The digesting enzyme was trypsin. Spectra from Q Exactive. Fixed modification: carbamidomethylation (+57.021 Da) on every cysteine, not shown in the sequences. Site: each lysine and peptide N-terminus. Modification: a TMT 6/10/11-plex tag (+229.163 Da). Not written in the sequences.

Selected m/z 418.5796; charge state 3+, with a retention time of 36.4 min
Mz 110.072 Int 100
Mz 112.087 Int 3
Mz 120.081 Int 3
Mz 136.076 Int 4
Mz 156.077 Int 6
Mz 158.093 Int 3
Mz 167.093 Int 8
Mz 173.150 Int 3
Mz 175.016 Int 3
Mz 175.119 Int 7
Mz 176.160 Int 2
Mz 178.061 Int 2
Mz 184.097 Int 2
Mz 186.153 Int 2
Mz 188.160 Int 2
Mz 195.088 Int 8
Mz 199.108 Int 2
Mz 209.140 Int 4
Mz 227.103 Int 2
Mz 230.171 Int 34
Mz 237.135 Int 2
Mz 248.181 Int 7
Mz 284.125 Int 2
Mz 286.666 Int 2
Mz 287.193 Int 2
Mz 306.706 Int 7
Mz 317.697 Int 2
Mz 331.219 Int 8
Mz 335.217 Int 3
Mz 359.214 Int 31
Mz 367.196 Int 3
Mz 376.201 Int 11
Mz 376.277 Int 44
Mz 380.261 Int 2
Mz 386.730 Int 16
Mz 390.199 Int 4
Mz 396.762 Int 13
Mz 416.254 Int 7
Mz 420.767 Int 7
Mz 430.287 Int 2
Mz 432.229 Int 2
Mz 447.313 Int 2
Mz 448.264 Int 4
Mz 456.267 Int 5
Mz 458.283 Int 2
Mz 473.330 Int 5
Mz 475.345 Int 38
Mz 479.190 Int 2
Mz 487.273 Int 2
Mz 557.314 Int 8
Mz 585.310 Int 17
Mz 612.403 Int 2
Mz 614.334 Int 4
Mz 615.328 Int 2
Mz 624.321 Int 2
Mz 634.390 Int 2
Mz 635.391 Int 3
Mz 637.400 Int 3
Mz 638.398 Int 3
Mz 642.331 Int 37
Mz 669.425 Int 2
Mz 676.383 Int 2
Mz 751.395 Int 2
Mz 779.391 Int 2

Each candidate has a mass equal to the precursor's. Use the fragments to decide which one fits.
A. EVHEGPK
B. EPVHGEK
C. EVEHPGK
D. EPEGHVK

(D)
Number of matched b and y ions: 5 for A, 4 for B, 4 for C and 13 for D.

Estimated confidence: 99%
Explained peaks: y1 = 376.277; y2 = 475.345; y3 = 612.403; y3++ = 306.706; y4 = 669.425; y4++ = 335.217; y6++ = 448.264; b1 = 359.214; b2 = 456.267; b3 = 585.310; b4 = 642.331; b5 = 779.391; b5++ = 390.199; b4-H2O = 624.321; a1 = 331.219; a3 = 557.314; a4 = 614.334; a5 = 751.395; internal-GH-CO = 167.093; internal-GH = 195.088; internal-PE-CO = 199.108; internal-HV-CO = 209.140; internal-PE = 227.103; internal-HV = 237.135; internal-PEG = 284.125; immonium H = 110.072; tag ion = 230.171